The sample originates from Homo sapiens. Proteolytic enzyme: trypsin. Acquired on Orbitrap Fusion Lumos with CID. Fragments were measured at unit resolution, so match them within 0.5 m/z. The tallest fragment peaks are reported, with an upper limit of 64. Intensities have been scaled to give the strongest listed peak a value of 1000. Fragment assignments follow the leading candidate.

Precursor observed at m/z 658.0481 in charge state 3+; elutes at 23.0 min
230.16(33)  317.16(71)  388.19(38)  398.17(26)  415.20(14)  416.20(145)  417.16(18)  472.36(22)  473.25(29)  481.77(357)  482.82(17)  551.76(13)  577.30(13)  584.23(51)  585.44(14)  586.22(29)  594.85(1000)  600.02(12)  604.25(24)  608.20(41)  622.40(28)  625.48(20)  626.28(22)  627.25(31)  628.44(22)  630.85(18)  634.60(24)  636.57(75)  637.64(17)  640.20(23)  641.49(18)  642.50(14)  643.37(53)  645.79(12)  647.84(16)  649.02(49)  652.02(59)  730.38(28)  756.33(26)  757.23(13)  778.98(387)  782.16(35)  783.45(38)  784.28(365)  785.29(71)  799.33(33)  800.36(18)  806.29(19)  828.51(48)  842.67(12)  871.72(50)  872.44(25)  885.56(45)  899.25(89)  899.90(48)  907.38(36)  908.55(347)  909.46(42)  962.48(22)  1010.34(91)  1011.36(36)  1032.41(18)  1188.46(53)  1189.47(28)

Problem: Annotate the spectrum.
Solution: y5+ = 799.33 | y6+ = 962.48 | y6++ = 481.77 | y8+ = 1188.46 | y8++ = 594.85 | y11++ = 730.38 | y12++ = 778.98 | y13++ = 828.51 | b1+ = 317.16 | b2+ = 416.20 | b4+ = 584.23 | b6+ = 784.28 | b8+ = 1010.34 | b13++ = 899.25 | b2-H2O+ = 398.17 | a2+ = 388.19 | b2+ 13C = 417.16 | b6+ 13C = 785.29 | y5+ 13C = 800.36 | b8+ 13C = 1011.36 | y8+ 13C = 1189.47

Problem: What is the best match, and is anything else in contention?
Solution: (tmt)-SVPAAEPEYPK(tmt)GIR
Estimated confidence: 0.99

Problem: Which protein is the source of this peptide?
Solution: Adenylate kinase 2, mitochondrial (AK2, P54819), residues 4 to 17.

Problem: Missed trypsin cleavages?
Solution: 1 left uncut: after K11.

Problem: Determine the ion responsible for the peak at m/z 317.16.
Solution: m/z 317.16 represents b1+, namely the first residue (S), charge 1+.